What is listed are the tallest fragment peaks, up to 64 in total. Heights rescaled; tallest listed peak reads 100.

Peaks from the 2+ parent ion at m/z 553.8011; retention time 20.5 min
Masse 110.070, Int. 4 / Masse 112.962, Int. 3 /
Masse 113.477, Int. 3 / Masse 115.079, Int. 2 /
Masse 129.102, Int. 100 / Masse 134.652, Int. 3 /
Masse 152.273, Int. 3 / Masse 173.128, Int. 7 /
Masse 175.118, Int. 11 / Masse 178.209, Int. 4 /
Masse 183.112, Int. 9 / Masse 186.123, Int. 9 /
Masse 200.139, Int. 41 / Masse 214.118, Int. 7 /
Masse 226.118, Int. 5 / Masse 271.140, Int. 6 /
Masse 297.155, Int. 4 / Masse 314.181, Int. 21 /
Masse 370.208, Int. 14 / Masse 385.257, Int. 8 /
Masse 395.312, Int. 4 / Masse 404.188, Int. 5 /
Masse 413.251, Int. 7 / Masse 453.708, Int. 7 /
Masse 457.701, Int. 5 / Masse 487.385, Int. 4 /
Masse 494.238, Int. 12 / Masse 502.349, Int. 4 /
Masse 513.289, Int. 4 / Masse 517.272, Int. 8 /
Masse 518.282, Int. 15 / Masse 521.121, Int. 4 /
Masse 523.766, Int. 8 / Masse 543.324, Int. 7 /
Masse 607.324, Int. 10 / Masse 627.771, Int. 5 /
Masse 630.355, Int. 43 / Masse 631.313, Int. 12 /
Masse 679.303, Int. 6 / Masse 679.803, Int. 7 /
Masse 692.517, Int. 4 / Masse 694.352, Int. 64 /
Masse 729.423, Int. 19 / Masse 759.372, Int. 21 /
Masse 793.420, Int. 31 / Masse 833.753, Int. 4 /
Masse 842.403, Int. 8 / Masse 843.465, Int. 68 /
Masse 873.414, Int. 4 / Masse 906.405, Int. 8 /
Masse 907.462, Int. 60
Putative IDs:
1. AKNVSITM(+15.99)AR: very strong, 99%
Calculated monoisotopic mass: 1105.5914 Da | Error: -3.4 ppm | Intensity explained: 59% | Bond coverage: 7 of 9 | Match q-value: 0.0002 | Protein: Phosphate acetyltransferase (Fjoh_3529, A5FE25) | Species: Flavobacterium johnsoniae | Measured neutral mass: 1105.588 Da
Ions assigned: y1 at 175.118 | y4 at 494.238 | y5 at 607.324 | y6 at 694.352 | y7 at 793.420 | y8 at 907.462 | y9++ at 518.282 | b2 at 200.139 | b3 at 314.181 | b4 at 413.251 | y5-CH4SO at 543.324 | y6-CH4SO at 630.355 | y7-CH4SO at 729.423 | y8-CH4SO at 843.465 | b2-NH3 at 183.112 | b3-NH3 at 297.155 | a4 at 385.257
Likely also present: VTM(+15.99)QNLNDR, charge 2, m/z 553.76; its peaks: y3 at 404.188 | y4 at 517.272 | y5 at 631.313 | y6 at 759.372 | y7 at 906.405

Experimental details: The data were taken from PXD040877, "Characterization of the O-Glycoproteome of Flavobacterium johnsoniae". The sample comes from Flavobacterium johnsoniae UW101. Sample conditions: strain: UW101; extract: SDS-PAGE gel bands, trypsin digest. Proteins were subjected to digestion with trypsin. Mass spectrometer: Orbitrap Fusion Lumos.